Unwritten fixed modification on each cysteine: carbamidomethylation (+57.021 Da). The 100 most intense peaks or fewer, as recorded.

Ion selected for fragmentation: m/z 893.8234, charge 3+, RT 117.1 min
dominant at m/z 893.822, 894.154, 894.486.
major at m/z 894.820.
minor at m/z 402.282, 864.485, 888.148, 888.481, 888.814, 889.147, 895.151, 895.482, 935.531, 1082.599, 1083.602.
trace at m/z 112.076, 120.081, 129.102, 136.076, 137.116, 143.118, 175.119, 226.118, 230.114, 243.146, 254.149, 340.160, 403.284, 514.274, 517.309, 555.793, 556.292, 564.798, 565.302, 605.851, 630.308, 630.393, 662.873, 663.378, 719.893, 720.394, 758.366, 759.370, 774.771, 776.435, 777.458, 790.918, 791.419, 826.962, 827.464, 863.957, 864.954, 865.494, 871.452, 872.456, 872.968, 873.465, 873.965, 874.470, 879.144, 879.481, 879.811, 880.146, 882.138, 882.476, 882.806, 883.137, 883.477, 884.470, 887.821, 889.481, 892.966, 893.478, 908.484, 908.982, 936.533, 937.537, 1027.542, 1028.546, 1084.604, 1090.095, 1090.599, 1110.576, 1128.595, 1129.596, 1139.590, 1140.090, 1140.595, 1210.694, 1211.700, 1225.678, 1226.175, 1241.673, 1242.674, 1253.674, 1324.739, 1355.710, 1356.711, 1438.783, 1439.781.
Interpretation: (ac)-TQEKEQIKTLNNKFASFIDKVR
P(correct): 55%
Other candidates: TQEKEQIK(ac)TLNNKFASFIDKVR (prob. 40%)
Same sequence; the site is what is uncertain.
From protein: Keratin, type II cytoskeletal 8 (KRT8, P05787)
Identified fragments for the leading candidate:
- y1, 175.119
- y3, 402.282
- y4, 517.309
- y5, 630.393
- y6, 777.458
- y8, 935.531
- y9, 1082.599
- y10, 1210.694
- y10 2+, 605.851
- y11, 1324.739
- y11 2+, 662.873
- y12, 1438.783
- y12 2+, 719.893
- y13 2+, 776.435
- y14 2+, 826.962
- b8, 1027.542
- b8 2+, 514.274
- b9, 1128.595
- b9 2+, 564.798
- b10, 1241.673
- b11, 1355.710
- b14 2+, 872.968
- b15 2+, 908.484
- b19 2+, 1139.590
- b9-H2O, 1110.576
- b9-H2O 2+, 555.793
- b13-NH3 2+, 790.918
- b14-H2O 2+, 863.957
- prec-H2O 3+, 887.821
- prec-NH3 3+, 888.148
- prec 3+, 893.822
- int NK, 243.146
- Imm-F, 120.081
- y3 iso1, 403.284
- b9-H2O 2+ iso1, 556.292
- b9 2+ iso1, 565.302
- y11 2+ iso1, 663.378
- y12 2+ iso1, 720.394
- b13-NH3 2+ iso1, 791.419
- y14 2+ iso1, 827.464
- b14 2+ iso1, 873.465
- b14 2+ iso2, 873.965
- b14 2+ iso3, 874.470
- prec-NH3 3+ iso1, 888.481
- prec-NH3 3+ iso2, 888.814
- prec-NH3 3+ iso3, 889.147
- prec 3+ iso1, 894.154
- prec 3+ iso2, 894.486
- prec 3+ iso3, 894.820
- b15 2+ iso1, 908.982
- y8 iso1, 936.533
- y8 iso2, 937.537
- b8 iso1, 1028.546
- y9 iso1, 1083.602
- y9 iso2, 1084.604
- b9 iso1, 1129.596
- b19 2+ iso1, 1140.090
- b19 2+ iso2, 1140.595
- y10 iso1, 1211.700
- b10 iso1, 1242.674
- b11 iso1, 1356.711
- y12 iso1, 1439.781

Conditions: The biological material was derived from Homo sapiens. Experimental condition: material: prostate tissue, FFPE radical prostatectomy; extract: whole cell protein extract, FASP digest; method: super-SILAC spike-in, SAX fractionation, Q Exactive. The proteins underwent trypsin digestion. Ions fragmented via HCD.